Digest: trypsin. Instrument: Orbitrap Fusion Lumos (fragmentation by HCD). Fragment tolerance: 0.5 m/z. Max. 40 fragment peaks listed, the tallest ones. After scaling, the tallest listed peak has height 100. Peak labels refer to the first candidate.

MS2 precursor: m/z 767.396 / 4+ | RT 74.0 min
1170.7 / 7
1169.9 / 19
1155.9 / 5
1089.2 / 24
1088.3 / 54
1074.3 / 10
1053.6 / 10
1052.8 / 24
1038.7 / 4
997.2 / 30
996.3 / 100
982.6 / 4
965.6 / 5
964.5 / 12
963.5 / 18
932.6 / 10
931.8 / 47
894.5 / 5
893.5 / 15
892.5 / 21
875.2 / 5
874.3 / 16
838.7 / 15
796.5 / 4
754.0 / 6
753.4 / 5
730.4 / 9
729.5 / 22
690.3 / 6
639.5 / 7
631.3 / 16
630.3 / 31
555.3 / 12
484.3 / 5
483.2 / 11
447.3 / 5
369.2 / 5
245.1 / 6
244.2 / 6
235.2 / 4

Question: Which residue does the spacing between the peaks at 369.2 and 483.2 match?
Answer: Taking the difference yields 114.0, in agreement with asparagine (N), residue mass 114.0.

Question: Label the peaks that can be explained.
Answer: y3 = 369.2, y4 = 483.2, y4 isotope = 484.3, y5 = 630.3, y5 isotope = 631.3, y6 = 729.5, y6 isotope = 730.4, b13^2+ = 753.4, b7 = 796.5, b15^2+ = 838.7, b16^2+ = 874.3, y7 = 892.5, y7 isotope = 893.5, b17^2+ = 931.8, y8 = 963.5, y8 isotope = 964.5, b18^2+ = 996.3, b19^2+ = 1052.8, b20^2+ = 1088.3, b21^2+ = 1169.9

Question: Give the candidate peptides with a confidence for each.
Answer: {"VGWARPELRPDVELGADELAYVFNGHR": "very high"}

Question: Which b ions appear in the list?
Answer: b7, b13, b15, b16, b17, b18, b19, b20 and b21.

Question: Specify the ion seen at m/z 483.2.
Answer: m/z 483.2 is identified as y4, representing the last 4 residues (NGHR), charge 1+.

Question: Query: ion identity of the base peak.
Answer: m/z 996.3: b18^2+, the first 18 residues (VGWARPELRPDVELGADE), charge 2+.